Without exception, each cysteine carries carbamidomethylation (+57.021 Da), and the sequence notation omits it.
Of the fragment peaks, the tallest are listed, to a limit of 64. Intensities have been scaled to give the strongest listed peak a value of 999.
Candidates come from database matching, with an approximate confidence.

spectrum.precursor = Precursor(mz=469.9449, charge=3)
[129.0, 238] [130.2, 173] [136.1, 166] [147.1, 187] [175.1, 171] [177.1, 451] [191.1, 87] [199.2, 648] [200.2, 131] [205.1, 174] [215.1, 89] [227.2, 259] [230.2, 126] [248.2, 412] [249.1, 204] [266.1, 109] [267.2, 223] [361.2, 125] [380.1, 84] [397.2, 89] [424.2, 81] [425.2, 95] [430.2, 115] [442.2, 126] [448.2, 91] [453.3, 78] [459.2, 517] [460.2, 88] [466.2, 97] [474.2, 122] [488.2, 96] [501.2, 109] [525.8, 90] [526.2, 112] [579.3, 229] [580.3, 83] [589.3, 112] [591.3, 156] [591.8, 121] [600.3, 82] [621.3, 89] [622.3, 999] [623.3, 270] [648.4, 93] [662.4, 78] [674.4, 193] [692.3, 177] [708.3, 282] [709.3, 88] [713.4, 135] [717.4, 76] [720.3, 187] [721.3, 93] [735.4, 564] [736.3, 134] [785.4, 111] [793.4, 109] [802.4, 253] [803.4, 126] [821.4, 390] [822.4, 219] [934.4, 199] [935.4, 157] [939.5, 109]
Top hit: ILLEHQAEIITK (prob. 0.99)
Calculated monoisotopic mass: 1406.8133 Da; Intensity explained: 39%; Protein match: Ankyrin (Tery_1000, Q117E6); Residues: 316-327; Protein's organism: Trichodesmium erythraeum; Precursor neutral mass: 1406.813 Da
Ion assignments: {"147.1": "y1", "199.2": "a2", "227.2": "b2", "230.2": "y2-H2O", "248.2": "y2", "361.2": "y3", "459.2": "b8-H2O^2 or b8-NH3^2", "474.2": "y4", "591.3": "y10^2", "622.3": "b11-H2O^2", "648.4": "y11^2", "674.4": "y6", "717.4": "b6-NH3", "802.4": "y7", "803.4": "y7 M+1", "934.4": "b8", "939.5": "y8"}

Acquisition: The sample comes from Trichodesmium erythraeum IMS101. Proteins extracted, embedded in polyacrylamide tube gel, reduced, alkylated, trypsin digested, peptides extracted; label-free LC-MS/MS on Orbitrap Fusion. Conditions of this sample: strain: IMS101. Protease: trypsin. Recorded on Orbitrap Fusion. Fragment tolerance: 0.5 m/z.